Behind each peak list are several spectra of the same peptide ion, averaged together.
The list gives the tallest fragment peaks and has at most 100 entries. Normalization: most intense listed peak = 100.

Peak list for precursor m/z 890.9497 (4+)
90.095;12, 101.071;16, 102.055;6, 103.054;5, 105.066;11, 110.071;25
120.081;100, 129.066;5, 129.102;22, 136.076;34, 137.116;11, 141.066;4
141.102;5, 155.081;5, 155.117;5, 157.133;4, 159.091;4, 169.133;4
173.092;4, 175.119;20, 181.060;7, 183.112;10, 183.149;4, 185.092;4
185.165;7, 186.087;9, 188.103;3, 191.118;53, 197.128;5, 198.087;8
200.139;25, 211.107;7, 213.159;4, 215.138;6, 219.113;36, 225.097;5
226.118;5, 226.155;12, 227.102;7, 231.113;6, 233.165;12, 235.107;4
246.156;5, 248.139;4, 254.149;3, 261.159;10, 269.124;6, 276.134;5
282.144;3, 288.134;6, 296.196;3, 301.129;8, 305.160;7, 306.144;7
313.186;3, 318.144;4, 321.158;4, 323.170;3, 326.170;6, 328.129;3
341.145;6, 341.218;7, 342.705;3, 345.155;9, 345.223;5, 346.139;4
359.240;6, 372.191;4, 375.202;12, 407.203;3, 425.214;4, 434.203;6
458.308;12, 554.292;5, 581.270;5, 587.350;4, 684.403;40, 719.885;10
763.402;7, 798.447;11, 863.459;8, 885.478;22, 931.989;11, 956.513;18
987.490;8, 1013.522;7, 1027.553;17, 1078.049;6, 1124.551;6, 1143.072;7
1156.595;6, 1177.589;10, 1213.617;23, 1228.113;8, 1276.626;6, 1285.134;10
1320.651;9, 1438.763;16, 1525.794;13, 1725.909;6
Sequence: AFSQFLNLANTAEQYHSISPKGEAASNPEVIAR
How sure: high, 99%
Modified residues: none | Elemental formula: C157H242N44O51 | Calculated mass: 3559.7696 Da | Organism: Escherichia coli | Order not shown by the fragments: A1-F2, L6-L8, A12-Q14, S17-I18, P20-K21
Peak labels: imm(F) 120.081 | a2 191.118 | y6 684.403 | b2 219.113 | imm(Y) 136.076 | imm(H) 110.071 | y12 1213.617 | y8 885.478 | y1 175.119 | y9 956.513 | y10 1027.553 | imm(Q) 101.071 | y14 1438.763 | y15 1525.794 | int(PK) 226.155 | y4 458.308 | int(FLN) 375.202 | int(FL-CO) 233.165 | y18++ 931.989 | y7 798.447 | y22++ 1177.589 | int(FL) 261.159 | y14++ 719.885 | y24++ 1285.134 | int(AN) 186.087 | y25++ 1320.651 | y17++ 863.459 | int(YH) 301.129 | y23++ 1228.113 | int(LNL) 341.218 | y19++ 1013.522 | b3 306.144 | int(PE) 227.102 | int(VI-CO) 185.165 | y15++ 763.402 | b3-H2O 288.134 | y24-NH3++ 1276.626 | b4 434.203 | y3 359.240 | y17 1725.909 | y11 1156.595 | int(NPE) 341.145 | imm(E) 102.055 | int(PEV) 326.170 | int(HS) 225.097 | y2 246.156 | int(QF) 276.134 | int(TA-H2O) 155.081 | int(PKGEAA) 554.292 | b5 581.270 | int(TA) 173.092 | int(QF-CO) 248.139 | int(VI) 213.159 | int(FS) 235.107 | y5 587.350 | int(SP) 185.092 | int(HSIS) 425.214 | int(SPK) 313.186 | y6++ 342.705

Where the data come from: Sample organism: Escherichia coli. The data were collected using HCD fragmentation.